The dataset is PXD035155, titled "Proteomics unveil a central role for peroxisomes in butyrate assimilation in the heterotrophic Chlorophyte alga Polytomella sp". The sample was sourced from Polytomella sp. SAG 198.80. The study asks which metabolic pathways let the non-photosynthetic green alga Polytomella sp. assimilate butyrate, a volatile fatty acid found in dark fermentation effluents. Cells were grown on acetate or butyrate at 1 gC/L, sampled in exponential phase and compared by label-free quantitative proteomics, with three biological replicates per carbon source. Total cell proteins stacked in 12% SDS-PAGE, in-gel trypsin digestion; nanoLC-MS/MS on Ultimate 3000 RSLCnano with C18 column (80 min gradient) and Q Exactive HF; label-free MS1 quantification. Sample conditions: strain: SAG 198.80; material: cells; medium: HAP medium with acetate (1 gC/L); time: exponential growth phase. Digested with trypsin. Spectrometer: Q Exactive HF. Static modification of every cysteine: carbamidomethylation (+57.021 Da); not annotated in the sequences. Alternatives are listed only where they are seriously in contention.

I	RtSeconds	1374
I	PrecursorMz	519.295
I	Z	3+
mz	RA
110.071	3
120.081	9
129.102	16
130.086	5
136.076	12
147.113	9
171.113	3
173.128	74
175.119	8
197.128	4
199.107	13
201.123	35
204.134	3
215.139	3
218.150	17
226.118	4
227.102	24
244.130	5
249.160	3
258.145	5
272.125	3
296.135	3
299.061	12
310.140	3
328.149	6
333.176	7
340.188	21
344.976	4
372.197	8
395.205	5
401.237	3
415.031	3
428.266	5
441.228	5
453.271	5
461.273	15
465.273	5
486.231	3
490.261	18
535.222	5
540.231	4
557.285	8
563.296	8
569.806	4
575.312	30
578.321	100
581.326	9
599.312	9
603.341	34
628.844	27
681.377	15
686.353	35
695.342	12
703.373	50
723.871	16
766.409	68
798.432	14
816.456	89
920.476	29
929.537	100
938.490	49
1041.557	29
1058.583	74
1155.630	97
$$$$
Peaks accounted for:
147.113 y1
218.150 y2
333.176 y3
461.273 y4
575.312 y5
703.373 y6
816.456 y7
929.537 y8
465.273 y8 2+
1058.583 y9
1155.630 y10
578.321 y10 2+
628.844 y11 2+
201.123 b2
401.237 b4
129.102 y1-H2O
130.086 y1-NH3
1041.557 y9-NH3
569.806 y10-NH3 2+
603.341 b11-H2O 2+
173.128 a2
171.113 internal TP-CO
199.107 internal TP
227.102 internal PE
244.130 internal KD
310.140 internal TPE-H2O
328.149 internal TPE
340.188 internal PEL
453.271 internal PELL
486.231 internal QNKD
581.326 internal PELLQ
Best match: SLVTPELLQNKDAK
Confidence: 99%
Other contenders: none in contention
Elemental formula: C68H118N18O23 | Intensity explained: 70% | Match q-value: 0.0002 | Protein match: 60S ribosomal protein L27 (PPAR00522_LOCUS6452, A0A7S0YD97) | Location: 93-106 | Neutral mass: 1554.863 Da